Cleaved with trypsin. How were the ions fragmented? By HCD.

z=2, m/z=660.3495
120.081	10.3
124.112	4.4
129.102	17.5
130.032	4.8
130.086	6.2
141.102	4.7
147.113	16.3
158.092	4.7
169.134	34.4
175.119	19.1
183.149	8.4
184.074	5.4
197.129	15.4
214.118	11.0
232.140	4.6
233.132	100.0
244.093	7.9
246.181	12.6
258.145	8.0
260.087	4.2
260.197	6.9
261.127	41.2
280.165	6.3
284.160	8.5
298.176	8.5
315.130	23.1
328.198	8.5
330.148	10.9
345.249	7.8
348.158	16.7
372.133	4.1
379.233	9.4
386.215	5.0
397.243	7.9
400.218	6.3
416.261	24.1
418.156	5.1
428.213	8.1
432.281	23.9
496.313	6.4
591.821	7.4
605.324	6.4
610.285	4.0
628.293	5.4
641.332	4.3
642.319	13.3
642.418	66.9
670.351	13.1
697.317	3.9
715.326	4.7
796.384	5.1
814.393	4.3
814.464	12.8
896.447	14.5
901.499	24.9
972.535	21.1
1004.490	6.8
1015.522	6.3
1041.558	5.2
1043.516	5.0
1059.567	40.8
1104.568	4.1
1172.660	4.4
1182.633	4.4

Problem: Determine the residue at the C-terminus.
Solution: Lysine, written K.

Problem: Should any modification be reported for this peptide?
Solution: Modified: yes (oxidation on M1).

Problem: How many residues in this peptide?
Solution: A total of 13 residues.

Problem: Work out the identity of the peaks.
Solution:
y1 147.113
y2 246.181
y3 345.249
y4 432.281
y6 642.418
y8 814.464
y9 901.499
y10 972.535
y11 1059.567
y12 1172.660
b2 261.127
b3 348.158
y1-H2O 129.102
y1-NH3 130.086
y11-H2O 1041.558
b2-CH4SO 197.129
b3-CH4SO 284.160
b3-H2O 330.148
a2 233.132
internal-SGD 260.087
internal-PIS-H2O 280.165
internal-PIS 298.176
internal-PISV 397.243
internal-PISVV 496.313

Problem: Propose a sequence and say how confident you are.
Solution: M(+15.99)LSASGDPISVVK
Estimated probability: 99%

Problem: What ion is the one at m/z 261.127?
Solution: mz=261.127; ion=b2; description=the first 2 residues (ML), charge 1+

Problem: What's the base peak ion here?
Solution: For m/z 233.132, the assignment is a2: the first 2 residues (ML), charge 1+, minus CO.